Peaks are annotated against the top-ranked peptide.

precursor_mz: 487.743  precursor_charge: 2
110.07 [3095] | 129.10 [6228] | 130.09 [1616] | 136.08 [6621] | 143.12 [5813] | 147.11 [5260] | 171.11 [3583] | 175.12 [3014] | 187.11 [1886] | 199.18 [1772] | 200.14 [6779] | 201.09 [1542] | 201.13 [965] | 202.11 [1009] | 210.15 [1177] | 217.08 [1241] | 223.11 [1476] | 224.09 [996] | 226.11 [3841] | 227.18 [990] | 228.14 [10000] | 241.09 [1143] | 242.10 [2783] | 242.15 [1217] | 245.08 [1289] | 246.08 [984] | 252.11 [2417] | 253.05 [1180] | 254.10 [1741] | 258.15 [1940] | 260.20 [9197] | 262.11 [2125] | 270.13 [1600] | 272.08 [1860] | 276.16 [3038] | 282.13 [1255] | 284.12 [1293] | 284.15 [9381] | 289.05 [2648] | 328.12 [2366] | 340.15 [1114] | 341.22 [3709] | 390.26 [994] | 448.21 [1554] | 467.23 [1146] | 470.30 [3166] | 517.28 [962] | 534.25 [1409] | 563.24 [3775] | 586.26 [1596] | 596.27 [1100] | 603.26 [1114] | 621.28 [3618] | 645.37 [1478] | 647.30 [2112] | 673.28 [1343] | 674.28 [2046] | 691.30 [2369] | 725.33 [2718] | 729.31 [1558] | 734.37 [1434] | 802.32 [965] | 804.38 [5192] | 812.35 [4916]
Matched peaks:
y1 +K: 147.11
y2 +E: 276.16
y4 +GD: 448.21
y5 +D: 563.24
y6 +Q: 691.30
y7 +L: 804.38
b2 +AV: 171.11
y1-H2O: 129.10
y1-NH3: 130.09
y2-H2O: 258.15
y6-H2O: 673.28
a2: 143.12
internal VLQ: 341.22
Top candidate: AVLQDGDEK (99%)
Modifications: none
Molecular formula: C40H67N11O17
Calculated monoisotopic mass: 973.4716 Da
Explained intensity: 27%
Bond coverage: 6 of 8
Residues whose order the peaks leave open: A1-V2, G6-D7

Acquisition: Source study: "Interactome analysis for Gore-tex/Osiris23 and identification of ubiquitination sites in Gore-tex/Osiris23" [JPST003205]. Organism of origin: Drosophila melanogaster. Conditions of this sample: strain: Schneider 2 (S2) cells; material: cultured cells; medium: Sf-900II serum-free medium. The protease used was trypsin.